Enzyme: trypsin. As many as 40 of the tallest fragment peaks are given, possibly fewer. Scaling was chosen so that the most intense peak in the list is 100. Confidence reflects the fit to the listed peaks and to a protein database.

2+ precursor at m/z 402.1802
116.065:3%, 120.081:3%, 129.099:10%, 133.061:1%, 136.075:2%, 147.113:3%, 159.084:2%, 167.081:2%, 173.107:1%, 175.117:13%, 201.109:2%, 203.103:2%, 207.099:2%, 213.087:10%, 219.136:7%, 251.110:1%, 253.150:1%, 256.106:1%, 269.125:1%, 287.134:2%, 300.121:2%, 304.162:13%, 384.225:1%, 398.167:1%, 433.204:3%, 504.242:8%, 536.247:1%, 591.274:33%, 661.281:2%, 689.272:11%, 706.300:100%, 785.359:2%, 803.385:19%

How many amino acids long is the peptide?
A total of 7 residues.

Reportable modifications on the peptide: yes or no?
No modification to report.

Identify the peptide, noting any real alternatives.
PDSENNK - highly likely

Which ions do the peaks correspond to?
ion	m/z
y6	706.300
y5	591.274
y6-NH3	689.272
b2	213.087
y4	504.242
y1	147.113
b3	300.121
y5-H2O(2+)	287.134

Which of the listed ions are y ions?
y1, y4, y5 and y6.

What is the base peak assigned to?
m/z 706.300 represents y6, namely the last 6 residues (DSENNK), charge 1+.